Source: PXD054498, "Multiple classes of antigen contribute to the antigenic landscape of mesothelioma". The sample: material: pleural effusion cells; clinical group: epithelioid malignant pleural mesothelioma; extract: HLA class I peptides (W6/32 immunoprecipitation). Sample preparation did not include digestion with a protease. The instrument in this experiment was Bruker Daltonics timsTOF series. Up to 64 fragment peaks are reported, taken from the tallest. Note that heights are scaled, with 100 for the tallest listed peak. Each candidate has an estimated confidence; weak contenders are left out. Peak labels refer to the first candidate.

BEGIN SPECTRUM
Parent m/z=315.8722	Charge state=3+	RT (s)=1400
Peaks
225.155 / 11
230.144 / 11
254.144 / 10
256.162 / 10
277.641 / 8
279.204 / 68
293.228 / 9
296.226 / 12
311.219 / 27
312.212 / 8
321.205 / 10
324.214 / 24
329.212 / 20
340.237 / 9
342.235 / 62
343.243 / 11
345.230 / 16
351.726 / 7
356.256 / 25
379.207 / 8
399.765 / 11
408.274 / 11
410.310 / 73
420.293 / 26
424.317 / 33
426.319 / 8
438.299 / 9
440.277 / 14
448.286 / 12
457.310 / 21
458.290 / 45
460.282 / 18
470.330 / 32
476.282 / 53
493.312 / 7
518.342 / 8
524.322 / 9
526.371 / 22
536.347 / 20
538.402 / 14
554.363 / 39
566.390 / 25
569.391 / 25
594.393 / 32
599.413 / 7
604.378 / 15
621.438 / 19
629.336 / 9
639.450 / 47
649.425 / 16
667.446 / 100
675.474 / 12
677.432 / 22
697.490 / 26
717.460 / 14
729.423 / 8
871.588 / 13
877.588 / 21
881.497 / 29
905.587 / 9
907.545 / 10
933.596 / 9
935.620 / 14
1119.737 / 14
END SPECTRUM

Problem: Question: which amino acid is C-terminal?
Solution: Leucine or isoleucine, L/I.

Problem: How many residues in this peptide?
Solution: A total of 8 residues.

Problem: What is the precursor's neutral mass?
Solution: 944.595 Da, found by subtracting 1.00728 from the m/z and multiplying the difference by 3.

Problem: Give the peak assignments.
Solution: 342.235 = y3 +PLL | 470.330 = y4 +K | 569.391 = y5 +V | 697.490 = y6 +K | 476.282 = b4 | 604.378 = b5 +K | 448.286 = a4 | 343.243 = y3 M+1

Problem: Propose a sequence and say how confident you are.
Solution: FTKVKPLL
Reliability: 99%

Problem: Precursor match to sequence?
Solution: Since the calculated m/z is 315.8759, the error works out to -11.7 ppm.

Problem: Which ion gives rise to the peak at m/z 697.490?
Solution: Ion: y6. m/z: 697.490. Corresponds to the last 6 residues (KVKPLL), charge 1+.

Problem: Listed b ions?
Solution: b4 and b5.

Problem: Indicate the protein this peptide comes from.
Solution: Myosin-10 (MYH10, P35580), residues 838 to 845; it is shared, with other genes numbering 3.